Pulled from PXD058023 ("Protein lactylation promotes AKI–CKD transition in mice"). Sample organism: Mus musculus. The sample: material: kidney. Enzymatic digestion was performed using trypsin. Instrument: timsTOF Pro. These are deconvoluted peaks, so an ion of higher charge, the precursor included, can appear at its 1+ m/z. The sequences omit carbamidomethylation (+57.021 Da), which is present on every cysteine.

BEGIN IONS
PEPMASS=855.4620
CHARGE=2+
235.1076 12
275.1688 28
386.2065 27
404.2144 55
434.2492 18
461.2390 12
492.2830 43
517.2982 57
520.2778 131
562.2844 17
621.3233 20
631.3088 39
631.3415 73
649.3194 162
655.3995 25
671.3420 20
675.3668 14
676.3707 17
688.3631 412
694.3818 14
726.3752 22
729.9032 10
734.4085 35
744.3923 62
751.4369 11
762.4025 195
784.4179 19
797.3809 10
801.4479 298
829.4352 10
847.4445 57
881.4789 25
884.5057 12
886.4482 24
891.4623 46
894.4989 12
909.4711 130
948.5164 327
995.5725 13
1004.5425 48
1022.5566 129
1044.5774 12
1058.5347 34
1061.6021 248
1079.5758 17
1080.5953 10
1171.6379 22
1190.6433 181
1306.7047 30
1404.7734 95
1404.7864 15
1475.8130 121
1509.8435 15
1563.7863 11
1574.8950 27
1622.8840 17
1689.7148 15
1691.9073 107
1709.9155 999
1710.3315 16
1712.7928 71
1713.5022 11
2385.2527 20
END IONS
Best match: SFAK(+86.04)ELFLGNIEQK
Confidence in the match: fairly high
PTMs: hydroxyisobutyrylation on K4; Chemical formula: C79H124N18O24; Mass error: +3.4 ppm; Backbone bonds with an ion: 12 of 13; Specificity: one end was not made by the enzyme; Order not fixed by the main ion series: Q13-K14
Labelled peaks:
m/z 235.1076: b2
m/z 275.1688: y2
m/z 386.2065: y3-H2O
m/z 404.2144: y3
m/z 492.2830: a4
m/z 517.2982: y4
m/z 520.2778: b4
m/z 562.2844: internal FAK(+86.04)E
m/z 621.3233: a5
m/z 631.3088: b5-H2O
m/z 631.3415: y5
m/z 649.3194: b5
m/z 671.3420: y6-NH3
m/z 688.3631: y6
m/z 694.3818: y11-NH3^2+
m/z 729.9032: y12-NH3^2+
m/z 734.4085: a6
m/z 744.3923: b6-H2O
m/z 762.4025: b6
m/z 784.4179: y7-NH3
m/z 801.4479: y7
m/z 881.4789: a7
m/z 891.4623: b7-H2O
m/z 909.4711: b7
m/z 948.5164: y8
m/z 1004.5425: b8-H2O
m/z 1022.5566: b8
m/z 1044.5774: y9-NH3
m/z 1061.6021: y9
m/z 1079.5758: b9
m/z 1190.6433: y10
m/z 1306.7047: b11
m/z 1404.7734: y11
m/z 1475.8130: y12
m/z 1622.8840: y13
m/z 1709.9155: parent